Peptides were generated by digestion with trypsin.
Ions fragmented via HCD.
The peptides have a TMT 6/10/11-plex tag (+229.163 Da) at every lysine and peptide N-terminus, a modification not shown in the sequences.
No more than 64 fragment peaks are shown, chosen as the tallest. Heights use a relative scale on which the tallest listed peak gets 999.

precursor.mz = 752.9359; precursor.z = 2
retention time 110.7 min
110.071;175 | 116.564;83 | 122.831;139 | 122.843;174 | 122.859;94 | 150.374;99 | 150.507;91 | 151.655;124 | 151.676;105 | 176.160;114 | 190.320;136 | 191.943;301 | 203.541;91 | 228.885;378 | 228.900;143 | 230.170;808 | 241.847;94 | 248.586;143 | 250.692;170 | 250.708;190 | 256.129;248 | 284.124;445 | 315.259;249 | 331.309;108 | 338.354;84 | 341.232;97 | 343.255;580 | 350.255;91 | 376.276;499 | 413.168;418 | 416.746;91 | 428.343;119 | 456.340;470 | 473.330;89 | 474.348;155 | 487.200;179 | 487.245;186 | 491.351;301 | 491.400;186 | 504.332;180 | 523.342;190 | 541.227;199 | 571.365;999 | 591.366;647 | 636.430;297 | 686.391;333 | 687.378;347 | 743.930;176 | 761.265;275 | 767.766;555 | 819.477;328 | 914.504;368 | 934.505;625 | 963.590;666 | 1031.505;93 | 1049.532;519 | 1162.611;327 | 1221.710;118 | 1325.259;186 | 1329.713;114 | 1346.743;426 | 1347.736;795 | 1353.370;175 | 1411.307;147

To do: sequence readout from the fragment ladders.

From precursor m/z 752.9359 and charge 2+, the neutral mass comes to 1503.857 Da.

y ions in order from the C-terminus, measured from water plus a proton (19.018):
y1 376.276: +357.258 = K(+229.16)
y2 504.332: +128.056 = Q
y3 591.366: +87.034 = S
y5 819.477: +228.111 = a gap that could be D + L/I, or E + V, or M + P
y6 934.505: +115.028 = D
y7 1049.532: +115.027 = maybe D
y8 1162.611: +113.079 = L/I
Taking the last y ion from MH+ leaves 342.25 = L/I with the terminal +229.16

The b-ion series, read from the N-terminus, with a start of 1.007 (one proton):
b1 343.255: +342.248 = L/I with the terminal +229.16
b2 456.340: +113.085 = L/I
b3 571.365: +115.025 = maybe D
b4 686.391: +115.026 = D
b6 914.504: +228.113 = a gap that could be D + L/I, or E + V, or M + P
From the final b ion to the whole peptide (MH+ minus water): 572.35 = a gap that this step does not resolve

Putting the steps together: LL<gap 115.025>D<gap 228.113>SQK. This is not a full sequence. Read L as L or I.

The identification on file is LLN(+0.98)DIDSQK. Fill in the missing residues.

115.025 = N(+0.98) (calculated 115.027)
228.113 = ID (calculated 228.111)
Total: 1503.855 Da calculated, 1503.857 Da from the precursor.

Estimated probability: 99%
Matched peaks: 376.276: y1+, 504.332: y2+, 591.366: y3+, 819.477: y5+, 934.505: y6+, 1049.532: y7+, 1162.611: y8+, 343.255: b1+, 456.340: b2+, 571.365: b3+, 686.391: b4+, 914.504: b6+, 315.259: a1+, 428.343: a2+, 743.930: parent-H2O++, 230.170: tag ion